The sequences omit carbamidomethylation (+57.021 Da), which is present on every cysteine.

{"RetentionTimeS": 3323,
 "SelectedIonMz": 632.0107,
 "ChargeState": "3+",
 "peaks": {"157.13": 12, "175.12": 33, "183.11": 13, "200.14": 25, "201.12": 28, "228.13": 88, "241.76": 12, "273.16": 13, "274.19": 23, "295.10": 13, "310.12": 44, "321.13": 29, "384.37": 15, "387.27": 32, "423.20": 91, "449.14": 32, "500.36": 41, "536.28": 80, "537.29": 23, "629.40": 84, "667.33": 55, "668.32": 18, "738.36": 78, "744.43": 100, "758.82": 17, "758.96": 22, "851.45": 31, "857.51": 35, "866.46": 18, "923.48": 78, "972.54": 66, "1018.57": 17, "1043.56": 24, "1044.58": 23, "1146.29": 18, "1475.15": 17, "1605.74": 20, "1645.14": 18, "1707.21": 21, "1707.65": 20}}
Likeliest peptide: [Carbamyl]-EHLLMALADLDELLVR
Estimated probability: 90%
Alternative assignments: n/a
Mods: carbamylation on the N-terminus; Elemental formula: C83H140N22O26S; Precursor mass error: +3.8 ppm; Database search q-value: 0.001; Order not shown by the fragments: E1-H2
Peaks accounted for: y1 175.12 | y2 274.19 | b2 310.12 | y3 387.27 | b3 423.20 | y4 500.36 | b4 536.28 | y5 629.40 | b5 667.33 | b6 738.36 | y6 744.43 | b7 851.45 | y7 857.51 | y8 972.54 | y9 1043.56

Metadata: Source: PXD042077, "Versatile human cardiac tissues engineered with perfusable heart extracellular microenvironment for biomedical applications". The origin of the sample is Sus scrofa domesticus. Recorded for this sample: material: decellularized heart extracellular matrix hydrogel. Cleavage enzyme: trypsin. Acquired on Q Exactive HF with HCD.